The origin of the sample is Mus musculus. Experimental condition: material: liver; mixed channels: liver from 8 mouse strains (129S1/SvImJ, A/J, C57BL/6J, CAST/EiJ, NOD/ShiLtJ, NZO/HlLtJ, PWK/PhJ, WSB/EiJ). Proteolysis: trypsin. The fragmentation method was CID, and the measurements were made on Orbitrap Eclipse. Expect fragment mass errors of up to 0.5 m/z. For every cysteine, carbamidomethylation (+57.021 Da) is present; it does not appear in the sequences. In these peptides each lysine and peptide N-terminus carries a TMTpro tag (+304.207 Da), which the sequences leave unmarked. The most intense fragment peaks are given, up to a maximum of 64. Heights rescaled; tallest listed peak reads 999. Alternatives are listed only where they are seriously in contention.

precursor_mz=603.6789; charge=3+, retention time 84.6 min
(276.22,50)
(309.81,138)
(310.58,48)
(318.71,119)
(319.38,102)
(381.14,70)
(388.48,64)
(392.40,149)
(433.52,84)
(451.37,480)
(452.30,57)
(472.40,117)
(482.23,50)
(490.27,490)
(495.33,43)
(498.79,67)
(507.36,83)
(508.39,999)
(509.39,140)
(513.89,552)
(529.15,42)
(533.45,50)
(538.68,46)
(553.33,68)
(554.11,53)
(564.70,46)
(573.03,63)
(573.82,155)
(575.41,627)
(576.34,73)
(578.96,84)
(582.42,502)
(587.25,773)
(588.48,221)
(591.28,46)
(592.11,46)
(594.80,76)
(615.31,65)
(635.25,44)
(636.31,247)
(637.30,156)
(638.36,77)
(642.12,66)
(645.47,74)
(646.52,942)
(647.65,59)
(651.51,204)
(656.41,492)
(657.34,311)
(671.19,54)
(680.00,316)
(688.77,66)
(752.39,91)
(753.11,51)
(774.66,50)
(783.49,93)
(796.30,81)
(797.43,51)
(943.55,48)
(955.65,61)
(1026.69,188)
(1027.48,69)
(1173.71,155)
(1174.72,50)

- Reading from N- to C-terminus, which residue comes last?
  Residue: lysine (K).

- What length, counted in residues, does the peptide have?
  Number of residues: 11.

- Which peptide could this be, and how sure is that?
  PMLPPDAFQGK (high)

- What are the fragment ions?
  [(451.37, "y1"), (508.39, "y2"), (636.31, "y3"), (318.71, "y3^2"), (783.49, "y4"), (392.40, "y4^2"), (582.42, "y8^2"), (533.45, "b2"), (646.52, "b3"), (955.65, "b6"), (1026.69, "b7"), (513.89, "b7^2"), (1173.71, "b8"), (587.25, "b8^2"), (651.51, "b9^2"), (680.00, "b10^2"), (452.30, "y1 isotope"), (509.39, "y2 isotope"), (647.65, "b3 isotope"), (1174.72, "b8 isotope")]

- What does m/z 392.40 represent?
  m/z 392.40, ion y4^2, the last 4 residues (FQGK), charge 2+.

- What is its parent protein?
  2,4-dienoyl-CoA reductase [(3E)-enoyl-CoA-producing], mitochondrial (Decr1, Q9CQ62), residues 50 to 60.

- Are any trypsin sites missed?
  Missed sites: 0.